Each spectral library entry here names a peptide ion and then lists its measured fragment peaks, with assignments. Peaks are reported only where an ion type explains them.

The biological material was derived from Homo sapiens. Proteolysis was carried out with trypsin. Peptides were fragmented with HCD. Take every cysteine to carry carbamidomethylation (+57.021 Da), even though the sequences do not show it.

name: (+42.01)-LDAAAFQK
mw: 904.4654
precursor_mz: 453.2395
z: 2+
m/z (Th) | RelativeIntensity (%) | Ion
120.0809 | 22 | immonium F
128.1070 | 100 | a1
129.1021 | 15 | y1-18
130.0863 | 8 | y1-17
143.0815 | 3 | AA internal
147.1127 | 11 | y1
159.0765 | 7 | DA-28 internal
187.0708 | 6 | DA internal
191.1178 | 5 | AF-28 internal
214.1186 | 9 | AAA internal
219.1128 | 6 | AF internal
243.1337 | 17 | a2
253.1179 | 16 | b2-18
257.1607 | 14 | y2-18
258.1079 | 9 | DAA internal
258.1440 | 29 | y2-17
271.1286 | 39 | b2
275.1709 | 17 | y2
276.1344 | 18 | FQ internal
290.1495 | 3 | AAF internal
324.1548 | 6 | b3-18
329.1453 | 10 | DAAA internal
342.1656 | 18 | b3
347.1713 | 4 | AFQ internal
361.1872 | 5 | AAAF internal
395.1926 | 4 | b4-18
413.2026 | 10 | b4
422.2395 | 23 | y3
484.2427 | 4 | b5
493.2764 | 24 | y4
564.3138 | 24 | y5
618.3294 | 3 | y6-17
635.3504 | 47 | y6
733.3504 | 3 | y7-17
750.3776 | 26 | y7
//
Est. probability: 99%

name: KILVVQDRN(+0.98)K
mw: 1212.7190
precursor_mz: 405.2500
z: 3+
m/z (Th) | RelativeIntensity (%) | Ion
129.1023 | 21 | y1-18
130.0862 | 4 | y1-17
147.1127 | 5 | y1
169.1333 | 50 | b3-18^2
185.1648 | 7 | LV-28 internal
199.1802 | 6 | IL-28 internal
209.6241 | 1 | y3^2
213.1595 | 4 | LV internal
225.1596 | 2 | b2-17
227.1747 | 5 | IL internal
258.6240 | 13 | y4-17^2
272.1362 | 1 | DR internal
380.6989 | 4 | y6^2
387.1619 | 1 | DRN(+0.98) internal
399.5712 | 2 | parent-17^3
418.2419 | 2 | y3
430.2352 | 2 | y7^2
454.3420 | 1 | b4
486.7790 | 3 | y8^2
515.2178 | 2 | QDRN(+0.98) internal
516.2402 | 100 | y4-17
533.2684 | 4 | y4
643.3205 | 2 | y5-18
644.3069 | 1 | y5-17
661.3246 | 6 | y5
760.3935 | 9 | y6
859.4603 | 4 | y7
//
Est. probability: 90%

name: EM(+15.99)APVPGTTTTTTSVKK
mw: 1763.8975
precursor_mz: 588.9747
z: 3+
m/z (Th) | RelativeIntensity (%) | Ion
129.1030 | 36 | y1-18
130.0868 | 9 | y1-17
147.1133 | 10 | y1
155.0820 | 8 | PG internal
169.0980 | 7 | AP internal
169.1342 | 48 | PV-28 internal
197.1292 | 10 | PV internal
213.0877 | 7 | b2-64
238.1204 | 9 | PGT-18 internal
256.1296 | 5 | PGT internal
259.0760 | 100 | b2-18
268.1671 | 8 | APV internal
275.2091 | 5 | y2
277.0866 | 7 | b2
330.1123 | 38 | b3-18
427.1670 | 18 | b4-18
526.2355 | 7 | b5-18
544.2458 | 5 | b5
602.3315 | 26 | y12-18^2
611.3397 | 99 | y12^2
663.4023 | 21 | y6
764.4507 | 28 | y7
865.4979 | 22 | y8
966.5488 | 9 | y9
1221.6798 | 35 | y12
//
Est. probability: 99%

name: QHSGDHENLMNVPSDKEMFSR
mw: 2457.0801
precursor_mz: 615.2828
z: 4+
m/z (Th) | RelativeIntensity (%) | Ion
102.0559 | 23 | immonium E
104.0540 | 16 | immonium M
110.0722 | 35 | immonium H
120.0818 | 45 | immonium F
246.0917 | 23 | MN internal
248.1159 | 18 | b2-18
249.0994 | 42 | b2-17
300.1216 | 15 | PSD internal
387.1547 | 20 | b7-18^2
387.6507 | 17 | b7-17^2
399.2063 | 16 | y6^2
409.2219 | 17 | y3
428.2164 | 14 | PSDK internal
444.1754 | 32 | b8-18^2
444.6704 | 62 | b8-17^2
487.2157 | 19 | b13^3
500.7183 | 28 | b9-18^2
501.2137 | 38 | b9-17^2
540.2604 | 42 | y4
548.7614 | 100 | y9^2
598.2928 | 19 | y10^2
610.7789 | 43 | parent-18^4
611.0283 | 78 | parent-17^4
611.2748 | 74 | parent-17^4 isotope
623.2581 | 48 | b11-18^2
632.2699 | 13 | b11^2
645.2467 | 16 | b6-17
655.3239 | 21 | y11^2
669.3065 | 45 | y5
672.7943 | 12 | b12-18^2
720.8360 | 27 | y12^2
731.6673 | 15 | y19^3
797.4004 | 24 | y6
888.3325 | 16 | b8-17
999.4504 | 20 | y8
1001.4233 | 19 | b9-17
1096.5117 | 92 | y9
//
Est. probability: 99%